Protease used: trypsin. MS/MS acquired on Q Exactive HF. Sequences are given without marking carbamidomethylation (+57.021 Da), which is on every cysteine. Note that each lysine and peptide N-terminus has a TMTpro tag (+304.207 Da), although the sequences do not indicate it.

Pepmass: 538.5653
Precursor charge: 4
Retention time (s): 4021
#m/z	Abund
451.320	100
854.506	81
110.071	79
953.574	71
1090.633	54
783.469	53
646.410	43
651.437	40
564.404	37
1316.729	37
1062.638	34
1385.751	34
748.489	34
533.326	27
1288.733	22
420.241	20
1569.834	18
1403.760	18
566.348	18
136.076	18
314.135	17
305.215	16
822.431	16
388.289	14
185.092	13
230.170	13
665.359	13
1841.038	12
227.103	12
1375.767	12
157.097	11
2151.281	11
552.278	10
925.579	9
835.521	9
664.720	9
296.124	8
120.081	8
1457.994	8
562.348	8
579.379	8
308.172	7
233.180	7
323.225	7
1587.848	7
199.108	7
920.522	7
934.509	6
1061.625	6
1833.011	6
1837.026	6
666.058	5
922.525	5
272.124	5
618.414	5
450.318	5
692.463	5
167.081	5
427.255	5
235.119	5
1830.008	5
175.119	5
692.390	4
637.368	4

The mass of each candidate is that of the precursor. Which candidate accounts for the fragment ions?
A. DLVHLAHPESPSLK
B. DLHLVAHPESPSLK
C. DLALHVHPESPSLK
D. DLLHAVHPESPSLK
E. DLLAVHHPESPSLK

Option D.

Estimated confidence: 99%
Fragment assignments: 451.320 (y1); 854.506 (b5); 110.071 (H immonium); 953.574 (b6); 1090.633 (b7); 783.469 (b4); 646.410 (b3); 651.437 (y3); 564.404 (y2); 1316.729 (b9); 1062.638 (a7); 1385.751 (b10-H2O); 748.489 (y4); 533.326 (b2); 1288.733 (a9); 420.241 (b1); 1569.834 (b12-H2O); 1403.760 (b10); 314.135 (internal PES); 305.215 (cleaved tag); 185.092 (internal SP); 227.103 (internal PE); 1375.767 (a10); 157.097 (internal SP-CO); 925.579 (a6); 835.521 (y5); 296.124 (internal PES-H2O); 308.172 (internal HAV); 1587.848 (b12); 199.108 (internal PE-CO); 1061.625 (y7); 272.124 (internal SPS); 618.414 (a3); 167.081 (internal SP-H2O); 235.119 (internal HP)